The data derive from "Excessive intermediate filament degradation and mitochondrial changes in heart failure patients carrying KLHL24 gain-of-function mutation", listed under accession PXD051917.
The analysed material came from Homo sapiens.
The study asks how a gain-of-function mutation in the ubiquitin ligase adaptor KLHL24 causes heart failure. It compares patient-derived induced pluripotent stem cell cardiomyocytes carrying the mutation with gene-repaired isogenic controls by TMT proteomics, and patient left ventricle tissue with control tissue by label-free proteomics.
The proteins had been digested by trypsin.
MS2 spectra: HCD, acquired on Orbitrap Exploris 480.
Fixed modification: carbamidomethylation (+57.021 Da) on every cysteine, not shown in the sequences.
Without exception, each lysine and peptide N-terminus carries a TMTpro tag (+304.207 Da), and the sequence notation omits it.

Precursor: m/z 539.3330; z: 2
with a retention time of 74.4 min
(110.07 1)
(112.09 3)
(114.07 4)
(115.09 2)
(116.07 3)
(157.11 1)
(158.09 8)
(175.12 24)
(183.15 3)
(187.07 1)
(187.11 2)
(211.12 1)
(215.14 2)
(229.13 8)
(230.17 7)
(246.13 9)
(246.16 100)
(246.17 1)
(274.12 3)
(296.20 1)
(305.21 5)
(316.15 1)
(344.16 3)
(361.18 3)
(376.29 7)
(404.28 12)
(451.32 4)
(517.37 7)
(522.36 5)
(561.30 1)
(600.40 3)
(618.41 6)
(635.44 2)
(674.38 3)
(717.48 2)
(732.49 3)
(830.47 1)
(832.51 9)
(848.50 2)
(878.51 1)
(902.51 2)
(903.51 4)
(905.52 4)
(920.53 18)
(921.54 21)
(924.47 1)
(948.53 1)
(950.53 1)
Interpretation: VLTVDAR [confident, 99%]
Modifications: only the fixed ones | Monoisotopic mass: 1076.6514 Da | Error: -0.0 ppm | Explained intensity: 66% | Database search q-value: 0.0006 | Protein: sn-1-specific diacylglycerol lipase ABHD11 (ABHD11, Q8NFV4) | Location: 88-94 | Species: Homo sapiens | Observed mass: 1076.651 Da
Fragment matches:
m/z 112.09: immonium R-NH3
m/z 157.11: y(1)-H2O
m/z 158.09: y(1)-NH3
m/z 175.12: y(1)
m/z 187.07: int(DA)
m/z 215.14: int(LT)
m/z 229.13: y(2)-NH3
m/z 246.16: y(2)
m/z 305.21: intact tag
m/z 316.15: int(TVD)
m/z 344.16: y(3)-NH3
m/z 361.18: y(3)
m/z 376.29: a(1)
m/z 404.28: b(1)
m/z 517.37: b(2)
m/z 561.30: y(5)
m/z 600.40: b(3)-H2O
m/z 618.41: b(3)
m/z 674.38: y(6)
m/z 717.48: b(4)
m/z 832.51: b(5)